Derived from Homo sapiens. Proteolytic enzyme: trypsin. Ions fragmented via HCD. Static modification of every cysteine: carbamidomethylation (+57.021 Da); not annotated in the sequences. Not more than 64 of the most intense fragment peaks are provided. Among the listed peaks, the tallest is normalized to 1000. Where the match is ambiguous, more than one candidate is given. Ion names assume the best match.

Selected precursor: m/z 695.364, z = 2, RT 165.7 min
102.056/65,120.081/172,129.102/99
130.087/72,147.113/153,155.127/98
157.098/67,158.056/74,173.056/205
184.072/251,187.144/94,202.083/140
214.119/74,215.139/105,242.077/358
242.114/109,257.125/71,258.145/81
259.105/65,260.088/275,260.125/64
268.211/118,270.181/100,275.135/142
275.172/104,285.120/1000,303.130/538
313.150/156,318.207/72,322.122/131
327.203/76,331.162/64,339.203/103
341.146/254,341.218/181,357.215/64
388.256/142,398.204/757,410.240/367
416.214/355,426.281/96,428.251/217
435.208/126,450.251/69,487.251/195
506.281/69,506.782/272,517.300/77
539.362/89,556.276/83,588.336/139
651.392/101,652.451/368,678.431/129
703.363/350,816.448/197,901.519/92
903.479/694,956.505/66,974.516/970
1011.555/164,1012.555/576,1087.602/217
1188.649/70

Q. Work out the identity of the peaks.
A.
147.113 → y1 +K
275.172 → y2 +Q
388.256 → y3 +L
517.300 → y4 +E
588.336 → y5 +A
703.363 → y6 +D
816.448 → y7 +I
903.479 → y8 +S
974.516 → y9 +A
1087.602 → y10 +L
1188.649 → y11 +T
202.083 → b2 +[Carbamyl]-SA
303.130 → b3 +T
416.214 → b4 +L
487.251 → b5 +A
129.102 → y1-H2O
130.087 → y1-NH3
258.145 → y2-NH3
956.505 → y9-H2O
184.072 → b2-H2O
285.120 → b3-H2O
398.204 → b4-H2O
556.276 → b6-H2O
275.135 → a3
187.144 → internal-TL-CO
215.139 → internal-TL
357.215 → internal-ATLA
102.056 → immonium E

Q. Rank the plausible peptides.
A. [Carbamyl]-SATLASIDAELQK [0.99]

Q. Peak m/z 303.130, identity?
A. m/z 303.130: b3, the first 3 residues (SAT), charge 1+.